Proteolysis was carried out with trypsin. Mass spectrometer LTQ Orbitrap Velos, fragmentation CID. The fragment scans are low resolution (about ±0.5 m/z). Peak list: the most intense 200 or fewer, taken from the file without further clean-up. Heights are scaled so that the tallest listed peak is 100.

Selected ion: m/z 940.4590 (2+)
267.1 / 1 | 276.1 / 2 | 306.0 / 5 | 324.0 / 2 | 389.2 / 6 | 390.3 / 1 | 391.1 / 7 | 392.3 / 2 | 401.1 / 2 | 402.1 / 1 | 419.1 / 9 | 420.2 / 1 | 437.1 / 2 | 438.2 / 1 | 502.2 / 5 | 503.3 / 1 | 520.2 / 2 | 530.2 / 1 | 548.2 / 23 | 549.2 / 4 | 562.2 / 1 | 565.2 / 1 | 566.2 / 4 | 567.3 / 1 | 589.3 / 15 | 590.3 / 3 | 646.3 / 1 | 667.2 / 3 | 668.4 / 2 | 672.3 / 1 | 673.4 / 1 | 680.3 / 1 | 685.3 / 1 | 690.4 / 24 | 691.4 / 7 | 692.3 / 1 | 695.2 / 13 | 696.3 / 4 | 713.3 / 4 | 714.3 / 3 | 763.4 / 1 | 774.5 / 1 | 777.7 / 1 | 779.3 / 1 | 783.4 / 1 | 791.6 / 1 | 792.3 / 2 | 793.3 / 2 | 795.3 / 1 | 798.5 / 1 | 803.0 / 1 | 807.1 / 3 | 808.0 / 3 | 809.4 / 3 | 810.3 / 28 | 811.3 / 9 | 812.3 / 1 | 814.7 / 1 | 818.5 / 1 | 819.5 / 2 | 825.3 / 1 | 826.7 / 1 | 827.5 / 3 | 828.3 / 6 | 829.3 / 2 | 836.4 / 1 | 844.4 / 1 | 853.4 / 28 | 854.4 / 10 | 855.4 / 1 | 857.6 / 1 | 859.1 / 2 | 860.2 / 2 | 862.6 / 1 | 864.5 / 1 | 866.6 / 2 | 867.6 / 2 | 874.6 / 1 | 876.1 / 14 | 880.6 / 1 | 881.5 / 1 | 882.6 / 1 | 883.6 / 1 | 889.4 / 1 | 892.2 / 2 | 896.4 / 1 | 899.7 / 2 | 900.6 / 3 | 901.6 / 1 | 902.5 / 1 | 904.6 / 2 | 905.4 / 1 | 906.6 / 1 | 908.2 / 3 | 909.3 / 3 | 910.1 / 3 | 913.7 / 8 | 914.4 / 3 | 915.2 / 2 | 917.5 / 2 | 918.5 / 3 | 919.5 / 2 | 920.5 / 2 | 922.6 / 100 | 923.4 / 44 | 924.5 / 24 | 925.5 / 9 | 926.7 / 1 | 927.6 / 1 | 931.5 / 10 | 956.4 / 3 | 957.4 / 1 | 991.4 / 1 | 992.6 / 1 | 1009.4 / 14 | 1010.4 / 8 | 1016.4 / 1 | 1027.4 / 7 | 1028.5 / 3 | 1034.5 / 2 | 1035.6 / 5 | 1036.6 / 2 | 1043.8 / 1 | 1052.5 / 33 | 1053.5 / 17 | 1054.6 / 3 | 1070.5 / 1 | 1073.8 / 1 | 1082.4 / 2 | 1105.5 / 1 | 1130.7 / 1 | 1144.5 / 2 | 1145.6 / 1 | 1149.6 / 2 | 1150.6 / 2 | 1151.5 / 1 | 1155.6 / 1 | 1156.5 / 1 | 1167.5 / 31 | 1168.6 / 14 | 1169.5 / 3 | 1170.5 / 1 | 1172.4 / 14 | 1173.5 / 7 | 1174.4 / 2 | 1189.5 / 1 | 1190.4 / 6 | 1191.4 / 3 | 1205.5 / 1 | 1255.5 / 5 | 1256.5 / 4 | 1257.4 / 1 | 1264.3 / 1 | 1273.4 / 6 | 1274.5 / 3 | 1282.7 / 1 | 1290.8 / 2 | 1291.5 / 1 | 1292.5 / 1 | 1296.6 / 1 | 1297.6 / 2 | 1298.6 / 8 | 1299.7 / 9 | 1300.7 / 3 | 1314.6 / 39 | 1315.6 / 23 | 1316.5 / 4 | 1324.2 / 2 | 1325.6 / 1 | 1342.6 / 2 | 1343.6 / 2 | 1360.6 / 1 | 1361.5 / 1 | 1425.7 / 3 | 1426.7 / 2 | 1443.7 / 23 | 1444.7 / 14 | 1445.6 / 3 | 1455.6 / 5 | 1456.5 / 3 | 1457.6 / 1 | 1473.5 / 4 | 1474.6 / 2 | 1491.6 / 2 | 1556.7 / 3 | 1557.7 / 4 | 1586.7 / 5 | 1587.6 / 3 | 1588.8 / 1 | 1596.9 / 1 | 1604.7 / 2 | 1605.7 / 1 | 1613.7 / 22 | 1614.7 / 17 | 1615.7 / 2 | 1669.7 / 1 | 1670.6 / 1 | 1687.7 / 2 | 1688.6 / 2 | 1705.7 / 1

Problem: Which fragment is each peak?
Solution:
b3-H2O 306.0
b3 324.0
y3 389.2
y3 isotope 390.3
b4-H2O 419.1
b4-H2O isotope 420.2
b4 437.1
b4 isotope 438.2
y4 502.2
y4 isotope 503.3
b5-H2O 548.2
b5 566.2
b5 isotope 567.3
y5 589.3
y5 isotope 590.3
y6 690.4
y6 isotope 691.4
b6-H2O 695.2
b6 713.3
b6 isotope 714.3
b7-H2O 810.3
b7-H2O isotope 811.3
b7 828.3
b7 isotope 829.3
y7 853.4
y7 isotope 854.4
y15++ 876.1
y8 924.5
y8 isotope 925.5
prec-H2O++ 931.5
b8 956.4
b8 isotope 957.4
b9-H2O 1009.4
b9 1027.4
b9 isotope 1028.5
y9-NH3 1035.6
y9-NH3 isotope 1036.6
y9 1052.5
y9 isotope 1053.5
y10 1167.5
y10 isotope 1168.6
b10-H2O 1172.4
b10 1190.4
b10 isotope 1191.4
b11-H2O 1273.4
y11 1314.6
y11 isotope 1315.6
y12-H2O 1425.7
y12-H2O isotope 1426.7
y12 1443.7
y12 isotope 1444.7
b13-H2O 1473.5
b13 1491.6
y13 1556.7
y13 isotope 1557.7
b14-H2O 1586.7
y14 1613.7
y14 isotope 1614.7

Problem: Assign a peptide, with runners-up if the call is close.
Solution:
#1 EHGLEFDQAYTSLLTR 99%

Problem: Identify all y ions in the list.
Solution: y3, y4, y5, y6, y7, y8, y9, y10, y11, y12, y13, y14 and y15.

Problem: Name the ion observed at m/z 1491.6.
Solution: m/z 1491.6 is b13: the first 13 residues (EHGLEFDQAYTSL), charge 1+.

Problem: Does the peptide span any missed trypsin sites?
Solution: None.